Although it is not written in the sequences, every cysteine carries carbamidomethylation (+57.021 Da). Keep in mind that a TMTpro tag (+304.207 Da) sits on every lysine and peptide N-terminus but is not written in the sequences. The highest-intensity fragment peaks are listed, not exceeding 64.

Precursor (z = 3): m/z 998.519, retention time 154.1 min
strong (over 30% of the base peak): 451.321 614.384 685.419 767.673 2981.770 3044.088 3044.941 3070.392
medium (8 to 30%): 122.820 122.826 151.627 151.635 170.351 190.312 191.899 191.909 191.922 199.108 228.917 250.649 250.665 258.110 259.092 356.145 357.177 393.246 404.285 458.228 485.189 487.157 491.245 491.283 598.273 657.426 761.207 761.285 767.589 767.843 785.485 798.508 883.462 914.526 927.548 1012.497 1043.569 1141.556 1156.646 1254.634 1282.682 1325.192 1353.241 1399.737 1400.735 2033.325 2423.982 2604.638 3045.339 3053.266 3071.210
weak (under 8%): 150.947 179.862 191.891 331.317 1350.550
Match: VAS[Phospho]LQEELQDITPEEEIAYK (99%)
Modified residues: phosphorylation on S3
Calculated monoisotopic mass: 2992.5179 Da
Bonds covered: 11 of 19
Protein match: Ankyrin repeat domain-containing protein 34B (Ankrd34b, Q3UUF8)
Location: 258-277
Species: Mus musculus
Peak assignments:
  356.145 internal-PEE
  357.177 internal-LQD
  404.285 b1
  451.321 y1
  458.228 internal-QDIT
  485.189 internal-PEEE
  598.273 internal-PEEEI
  614.384 y2
  657.426 b4-H3PO4
  685.419 y3
  785.485 b5-H3PO4
  798.508 y4
  883.462 b5
  914.526 b6-H3PO4
  927.548 y5
  1012.497 b6
  1043.569 b7-H3PO4
  1141.556 b7
  1156.646 b8-H3PO4
  1254.634 b8
  1282.682 y8
  1399.737 b10-H3PO4
  1400.735 b10-H3PO4 M+1

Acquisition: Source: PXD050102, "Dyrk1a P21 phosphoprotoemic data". The sample was obtained from Mus musculus. Conditions of this sample: material: whole brain; time: postnatal day 21; extract: phosphopeptide immunoaffinity enrichment. The digesting enzyme was trypsin. Peptides were fragmented with HCD and the spectra were recorded on Orbitrap Fusion.